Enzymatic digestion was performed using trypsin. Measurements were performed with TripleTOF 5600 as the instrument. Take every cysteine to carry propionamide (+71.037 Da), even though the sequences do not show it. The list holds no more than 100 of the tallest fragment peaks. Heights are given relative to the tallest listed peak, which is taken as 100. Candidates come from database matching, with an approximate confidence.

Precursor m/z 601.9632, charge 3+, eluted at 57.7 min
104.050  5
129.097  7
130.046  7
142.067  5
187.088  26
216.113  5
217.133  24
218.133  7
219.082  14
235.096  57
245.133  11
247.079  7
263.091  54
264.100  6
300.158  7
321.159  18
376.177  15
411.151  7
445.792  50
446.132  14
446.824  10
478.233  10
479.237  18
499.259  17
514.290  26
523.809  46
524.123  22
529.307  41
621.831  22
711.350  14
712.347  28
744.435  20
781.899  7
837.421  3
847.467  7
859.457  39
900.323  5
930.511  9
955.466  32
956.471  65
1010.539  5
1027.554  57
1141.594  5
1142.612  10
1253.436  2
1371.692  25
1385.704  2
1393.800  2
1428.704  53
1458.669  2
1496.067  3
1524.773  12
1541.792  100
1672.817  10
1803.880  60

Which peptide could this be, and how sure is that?
  MMLGETNPADSKPGSIR 0.99

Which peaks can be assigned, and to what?
529.307 (y5+) | 744.435 (y7+) | 859.457 (y8+) | 930.511 (y9+) | 1027.554 (y10+) | 514.290 (y10++) | 1141.594 (y11+) | 621.831 (y12++) | 1371.692 (y13+) | 1428.704 (y14+) | 1541.792 (y15+) | 1672.817 (y16+) | 263.091 (b2+) | 376.177 (b3+) | 1010.539 (y10-NH3+) | 1524.773 (y15-NH3+) | 235.096 (a2+) | 1803.880 (prec+) | 245.133 (int ML) | 300.158 (int LGE)

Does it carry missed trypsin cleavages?
It has none.

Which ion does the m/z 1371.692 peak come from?
Peak m/z 1371.692 -> y13+: the last 13 residues (ETNPADSKPGSIR), charge 1+.

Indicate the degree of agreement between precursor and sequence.
The m/z calculates to 601.9624, so the error is +1.3 ppm.

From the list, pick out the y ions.
y5, y7, y8, y9, y10, y11, y12, y13, y14, y15 and y16.